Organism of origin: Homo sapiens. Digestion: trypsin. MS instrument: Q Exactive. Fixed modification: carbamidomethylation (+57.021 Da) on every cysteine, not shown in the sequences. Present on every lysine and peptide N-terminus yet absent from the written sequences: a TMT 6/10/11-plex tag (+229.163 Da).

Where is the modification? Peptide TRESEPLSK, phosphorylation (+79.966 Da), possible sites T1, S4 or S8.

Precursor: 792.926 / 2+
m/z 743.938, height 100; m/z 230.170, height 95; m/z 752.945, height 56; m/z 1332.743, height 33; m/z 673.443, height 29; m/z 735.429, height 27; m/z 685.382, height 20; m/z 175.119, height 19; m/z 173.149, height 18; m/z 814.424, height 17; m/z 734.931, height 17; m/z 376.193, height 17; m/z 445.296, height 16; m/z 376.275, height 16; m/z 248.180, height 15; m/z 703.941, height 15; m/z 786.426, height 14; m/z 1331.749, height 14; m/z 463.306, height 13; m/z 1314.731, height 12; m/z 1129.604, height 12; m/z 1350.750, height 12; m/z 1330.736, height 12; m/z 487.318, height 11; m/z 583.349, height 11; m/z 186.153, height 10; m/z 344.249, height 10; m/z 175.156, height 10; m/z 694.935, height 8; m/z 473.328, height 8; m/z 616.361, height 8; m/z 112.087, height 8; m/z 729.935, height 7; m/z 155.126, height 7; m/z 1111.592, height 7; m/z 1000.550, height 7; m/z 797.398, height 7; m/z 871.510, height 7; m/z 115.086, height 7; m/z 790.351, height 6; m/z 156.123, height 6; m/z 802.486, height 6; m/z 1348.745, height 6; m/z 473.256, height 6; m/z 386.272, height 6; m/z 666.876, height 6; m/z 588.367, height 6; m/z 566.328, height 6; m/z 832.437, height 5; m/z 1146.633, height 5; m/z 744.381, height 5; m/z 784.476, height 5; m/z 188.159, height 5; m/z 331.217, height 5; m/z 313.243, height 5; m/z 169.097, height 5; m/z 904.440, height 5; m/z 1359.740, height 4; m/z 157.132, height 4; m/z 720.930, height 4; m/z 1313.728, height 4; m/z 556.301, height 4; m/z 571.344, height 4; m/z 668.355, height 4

When tested against b1 at 331.217, b2 at 487.318 and b3 at 616.361, the placement at S4 holds and the placement at T1 does not. On the basis of y2 at 463.306, y4 at 673.443 and y5 at 802.486, the site that fits is S4, not S8. The modification is on S4: TRES[+79.9663]EPLSK.

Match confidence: 0.99
Ions assigned:
* 376.275 = y1 +K
* 463.306 = y2 +S
* 673.443 = y4 +PL
* 802.486 = y5 +E
* 331.217 = b1 +T
* 487.318 = b2 +R
* 616.361 = b3 +E
* 445.296 = y2-H2O
* 784.476 = y5-H2O
* 871.510 = y6-H3PO4
* 1000.550 = y7-H3PO4
* 685.382 = b4-H3PO4
* 814.424 = b5-H3PO4
* 1111.592 = b8-H3PO4
* 556.301 = b8-H3PO4++
* 588.367 = a3
* 743.938 = precursor-H3PO4++
* 112.087 = imm R-NH3
* 230.170 = whole tag